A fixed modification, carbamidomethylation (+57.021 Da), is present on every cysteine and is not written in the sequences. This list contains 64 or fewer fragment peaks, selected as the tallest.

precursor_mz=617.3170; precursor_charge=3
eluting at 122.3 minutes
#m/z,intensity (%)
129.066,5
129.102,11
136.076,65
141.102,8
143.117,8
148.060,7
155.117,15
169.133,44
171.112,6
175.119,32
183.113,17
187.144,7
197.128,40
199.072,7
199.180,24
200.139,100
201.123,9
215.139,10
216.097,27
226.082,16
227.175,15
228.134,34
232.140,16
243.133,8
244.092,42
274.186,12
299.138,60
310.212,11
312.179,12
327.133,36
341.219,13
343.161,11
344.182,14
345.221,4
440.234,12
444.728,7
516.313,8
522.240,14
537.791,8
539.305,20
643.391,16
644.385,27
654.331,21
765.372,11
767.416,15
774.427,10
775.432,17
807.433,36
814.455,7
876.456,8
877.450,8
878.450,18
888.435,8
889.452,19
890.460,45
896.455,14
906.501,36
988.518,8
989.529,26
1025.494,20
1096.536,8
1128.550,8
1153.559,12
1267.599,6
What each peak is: none
Best match: unknown
Observed mass: 1848.929 Da

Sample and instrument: The sample: organism: cyanobacterial consortium (Candidatus Phormidium alkaliphilum with heterotrophic bacteria); material: cell pellet; treatment: 13C-bicarbonate (2% 13C); setting: stirred photobioreactor, 16:8 h light:dark. Cleaved with trypsin. Data were collected with HCD fragmentation on Q Exactive.